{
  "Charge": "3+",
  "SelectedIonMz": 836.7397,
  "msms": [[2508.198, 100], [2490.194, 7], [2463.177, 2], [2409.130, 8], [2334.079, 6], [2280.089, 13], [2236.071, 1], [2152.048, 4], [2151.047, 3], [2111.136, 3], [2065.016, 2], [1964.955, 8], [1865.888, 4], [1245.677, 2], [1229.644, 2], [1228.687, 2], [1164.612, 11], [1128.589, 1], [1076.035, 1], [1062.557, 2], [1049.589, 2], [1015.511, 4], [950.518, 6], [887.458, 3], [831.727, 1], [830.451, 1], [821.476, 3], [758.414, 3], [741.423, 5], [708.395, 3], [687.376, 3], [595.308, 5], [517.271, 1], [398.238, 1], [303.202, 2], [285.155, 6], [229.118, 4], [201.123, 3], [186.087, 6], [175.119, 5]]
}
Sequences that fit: no confident match
Precursor neutral mass: 2507.197 Da

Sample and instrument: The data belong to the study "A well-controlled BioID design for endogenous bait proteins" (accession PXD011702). Derived from Homo sapiens. Sample details: strain: HCT116; material: cells; treatment: doxorubicin and biotin; dose: doxorubicin 1 µM; biotin 50 µM; time: 24 h; medium: McCoy's 5A with dialyzed FBS; extract: streptavidin enrichment of biotinylated proteins. The digestion used trypsin. Spectra were acquired on Q Exactive. Multiply charged fragments may be listed at their singly charged m/z, since the data were charge-deconvoluted.